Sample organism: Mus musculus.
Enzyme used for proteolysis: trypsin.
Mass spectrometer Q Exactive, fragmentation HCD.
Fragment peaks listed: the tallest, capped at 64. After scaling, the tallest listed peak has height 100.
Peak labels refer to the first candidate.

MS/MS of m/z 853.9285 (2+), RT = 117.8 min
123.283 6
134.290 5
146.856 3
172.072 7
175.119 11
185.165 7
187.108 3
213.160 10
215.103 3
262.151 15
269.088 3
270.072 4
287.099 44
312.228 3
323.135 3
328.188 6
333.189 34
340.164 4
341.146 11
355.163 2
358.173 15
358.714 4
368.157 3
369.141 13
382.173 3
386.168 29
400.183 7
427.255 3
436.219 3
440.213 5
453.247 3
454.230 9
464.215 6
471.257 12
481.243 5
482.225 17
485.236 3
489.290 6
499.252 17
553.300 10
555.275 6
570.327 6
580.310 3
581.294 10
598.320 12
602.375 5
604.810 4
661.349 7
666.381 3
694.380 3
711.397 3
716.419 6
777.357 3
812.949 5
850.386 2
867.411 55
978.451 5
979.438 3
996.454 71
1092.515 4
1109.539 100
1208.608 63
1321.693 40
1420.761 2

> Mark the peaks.
- y1 +R, 175.12
- y2 +S, 262.15
- y3 +A, 333.19
- y4 +R, 489.29
- y5 +L, 602.38
- y6 +N, 716.42
- y7 +C[+47.9847], 867.41
- y8 +E, 996.45
- y9 +I, 1109.54
- y9++, 555.28
- y10 +V, 1208.61
- y10++, 604.81
- y11 +L, 1321.69
- y11++, 661.35
- y12 +V, 1420.76
- b2 +GN, 172.07
- b3 +D, 287.10
- b4 +V, 386.17
- b5 +L, 499.25
- b6 +V, 598.32
- y7-NH3, 850.39
- y8-H2O, 978.45
- y9-NH3, 1092.52
- b3-H2O, 269.09
- b3-NH3, 270.07
- b4-H2O, 368.16
- b4-NH3, 369.14
- b5-H2O, 481.24
- b5-NH3, 482.23
- b6-H2O, 580.31
- b6-NH3, 581.29
- b7-NH3, 694.38
- a4, 358.17
- a5, 471.26
- a6, 570.33
- VL-CO internal, 185.17
- DV-CO internal, 187.11
- VL internal, 213.16
- DV internal, 215.10
- VLV internal, 312.23
- DVL internal, 328.19
- DVLV internal, 427.26

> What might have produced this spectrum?
1. GNDVLVIEC[+47.9847]NLRASR - 0.90